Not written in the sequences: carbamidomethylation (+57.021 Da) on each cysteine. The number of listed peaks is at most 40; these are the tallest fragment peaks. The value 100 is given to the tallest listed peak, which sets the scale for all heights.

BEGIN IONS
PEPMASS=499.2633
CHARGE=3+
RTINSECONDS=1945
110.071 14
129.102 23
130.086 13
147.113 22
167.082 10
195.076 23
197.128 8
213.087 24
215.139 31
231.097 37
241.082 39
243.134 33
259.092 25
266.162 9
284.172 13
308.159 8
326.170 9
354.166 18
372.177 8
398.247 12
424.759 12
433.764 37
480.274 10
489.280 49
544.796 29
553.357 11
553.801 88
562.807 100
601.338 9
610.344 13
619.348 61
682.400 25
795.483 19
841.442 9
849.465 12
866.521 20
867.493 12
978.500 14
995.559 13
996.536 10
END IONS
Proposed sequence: EELEEAIERIHK (prob. 0.99)
Modified residues: none; Monoisotopic mass: 1494.7678 Da; Mass error: +0.2 ppm; Backbone bonds with an ion: 9 of 11; Observed mass: 1494.768 Da
Fragment assignments:
147.113 → y1
284.172 → y2
553.357 → y4
682.400 → y5
795.483 → y6
398.247 → y6++
866.521 → y7
433.764 → y7++
995.559 → y8
562.807 → y9++
619.348 → y10++
259.092 → b2
372.177 → b3
129.102 → y1-H2O
130.086 → y1-NH3
266.162 → y2-H2O
424.759 → y7-H2O++
489.280 → y8-H2O++
553.801 → y9-H2O++
610.344 → y10-H2O++
241.082 → b2-H2O
354.166 → b3-H2O
231.097 → a2
215.139 → internal EL-CO
243.134 → internal EL
110.071 → H immonium

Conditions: Experimental condition: run type: standard. The fragments were produced by HCD. The peptides are synthetic standards.